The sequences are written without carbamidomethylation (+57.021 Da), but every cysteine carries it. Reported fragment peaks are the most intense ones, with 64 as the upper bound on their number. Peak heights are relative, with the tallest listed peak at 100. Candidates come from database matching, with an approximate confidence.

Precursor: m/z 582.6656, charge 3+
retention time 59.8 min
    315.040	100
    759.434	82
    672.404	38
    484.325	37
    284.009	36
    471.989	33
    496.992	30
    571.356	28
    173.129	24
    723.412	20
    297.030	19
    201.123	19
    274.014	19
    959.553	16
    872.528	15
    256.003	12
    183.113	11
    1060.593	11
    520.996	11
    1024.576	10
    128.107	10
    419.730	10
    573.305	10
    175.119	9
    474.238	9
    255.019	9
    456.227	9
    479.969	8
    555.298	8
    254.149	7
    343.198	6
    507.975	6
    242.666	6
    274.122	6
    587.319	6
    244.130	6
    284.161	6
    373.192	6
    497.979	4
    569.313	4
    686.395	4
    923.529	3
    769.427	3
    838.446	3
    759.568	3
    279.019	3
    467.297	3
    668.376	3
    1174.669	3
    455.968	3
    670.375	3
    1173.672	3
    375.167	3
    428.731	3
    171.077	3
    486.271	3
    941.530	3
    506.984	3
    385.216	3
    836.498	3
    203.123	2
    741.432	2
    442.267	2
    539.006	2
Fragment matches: a2 at 173.129 | y1 at 175.119 | b2-H2O at 183.113 | b2 at 201.123 | y4^2+ at 242.666 | int. TAA at 244.130 | b3-H2O at 254.149 | int. AAM at 274.122 | b4 at 343.198 | int. AAMV at 373.192 | int. TAAM at 375.167 | b5-H2O at 456.227 | y4-NH3 at 467.297 | b5 at 474.238 | y4 at 484.325 | b6-H2O at 555.298 | y5 at 571.356 | b6 at 573.305 | b7-H2O at 668.376 | y6 at 672.404 | b7 at 686.395 | y7-H2O at 741.432 | y7 at 759.434 | b8-H2O at 769.427 | y8 at 872.528 | y9-H2O at 941.530 | y9 at 959.553 | y10 at 1060.593 | y11 at 1173.672 | y11 isotope at 1174.669
Proposed peptide: VTAAMVLTSLSTSPLVR - 0.99
PTMs: none
Molecular formula: C76H136N20O24S
Theoretical neutral mass: 1744.9757 Da
Precursor mass error: -0.4 ppm
Backbone bonds with an ion: 12 of 16
Protein match: Zinc finger protein 704 (ZNF704, Q6ZNC4)
Location: 85-101
Organism: Homo sapiens

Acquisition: Biological source: Homo sapiens. Proteolysis was carried out with trypsin. Acquired with HCD fragmentation.